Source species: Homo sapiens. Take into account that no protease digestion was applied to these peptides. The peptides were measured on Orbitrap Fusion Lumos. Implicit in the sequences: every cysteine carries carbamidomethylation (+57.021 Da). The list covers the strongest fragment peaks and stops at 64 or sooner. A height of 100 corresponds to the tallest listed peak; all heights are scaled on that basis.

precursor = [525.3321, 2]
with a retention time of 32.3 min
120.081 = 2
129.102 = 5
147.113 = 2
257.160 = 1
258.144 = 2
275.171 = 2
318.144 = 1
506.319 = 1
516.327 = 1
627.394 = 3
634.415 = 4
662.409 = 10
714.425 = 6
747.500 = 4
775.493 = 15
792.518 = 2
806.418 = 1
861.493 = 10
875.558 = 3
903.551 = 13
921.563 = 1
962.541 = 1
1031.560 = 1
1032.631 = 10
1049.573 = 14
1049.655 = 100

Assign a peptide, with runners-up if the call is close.
RLHVGVLQK [99%]

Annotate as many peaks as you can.
129.102,y1-H2O
147.113,y1
257.160,y2-H2O
258.144,y2-NH3
275.171,y2
506.319,b4
516.327,precursor-H2O++
634.415,a6
662.409,b6
747.500,a7
775.493,b7
875.558,a8
903.551,b8
1049.655,precursor
Probable second peptide in the scan: STFSGGRIPK [z=2] - y6 627.394, y7 714.425, b8 806.418, y8 861.493, y9 962.541